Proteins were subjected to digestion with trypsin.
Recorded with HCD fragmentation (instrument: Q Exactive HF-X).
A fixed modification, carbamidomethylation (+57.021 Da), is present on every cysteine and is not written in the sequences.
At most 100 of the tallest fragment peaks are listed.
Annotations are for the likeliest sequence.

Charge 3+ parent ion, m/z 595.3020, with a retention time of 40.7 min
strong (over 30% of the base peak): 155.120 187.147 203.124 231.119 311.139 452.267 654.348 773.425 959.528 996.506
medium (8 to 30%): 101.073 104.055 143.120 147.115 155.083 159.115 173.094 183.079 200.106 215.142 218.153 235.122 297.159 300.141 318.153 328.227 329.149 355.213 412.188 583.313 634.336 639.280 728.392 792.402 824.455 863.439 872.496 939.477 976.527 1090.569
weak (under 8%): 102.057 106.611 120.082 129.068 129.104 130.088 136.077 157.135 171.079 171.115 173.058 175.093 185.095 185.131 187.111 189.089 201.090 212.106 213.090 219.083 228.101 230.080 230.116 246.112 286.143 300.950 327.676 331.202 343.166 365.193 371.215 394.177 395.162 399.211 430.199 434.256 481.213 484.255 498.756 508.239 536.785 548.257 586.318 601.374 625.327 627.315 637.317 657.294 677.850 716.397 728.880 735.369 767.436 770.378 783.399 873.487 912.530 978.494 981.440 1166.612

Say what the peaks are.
{"101.07": "imm. Q", "102.06": "a1", "104.06": "imm. M", "129.10": "y1-H2O", "130.09": "y1-NH3", "147.12": "y1", "173.09": "a2", "183.08": "b2-H2O", "201.09": "b2", "218.15": "y2", "228.10": "internal STG-H2O", "230.08": "internal GDG", "246.11": "internal STG", "286.14": "internal LGD", "300.14": "internal AMP", "311.14": "b3-H2O", "327.68": "y6^2", "329.15": "b3", "343.17": "internal GLGD", "355.21": "y3", "412.19": "b4-H2O", "430.20": "b4", "434.26": "y4-H2O", "452.27": "y4", "498.76": "y10^2", "583.31": "y5", "625.33": "y13-H2O^2", "634.34": "y13^2", "637.32": "y6-NH3", "654.35": "y6", "657.29": "b7-H2O", "677.85": "y14^2", "767.44": "y7", "770.38": "b8-H2O", "783.40": "y16-H2O^2", "792.40": "y16^2", "824.46": "y8", "939.48": "y9", "978.49": "y10-H2O", "996.51": "y10", "1166.61": "y12"}

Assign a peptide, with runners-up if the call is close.
EAQTSTGLGDGIAMPHAK
Estimated probability: 0.99
Likely co-fragmented peptide: VMSVGDNQLVK, 2+, precursor 595.33. Ions: b2 231.12, b3 318.15, y5 601.37, y7 773.43, y8 872.50, y9 959.53, y10 1090.57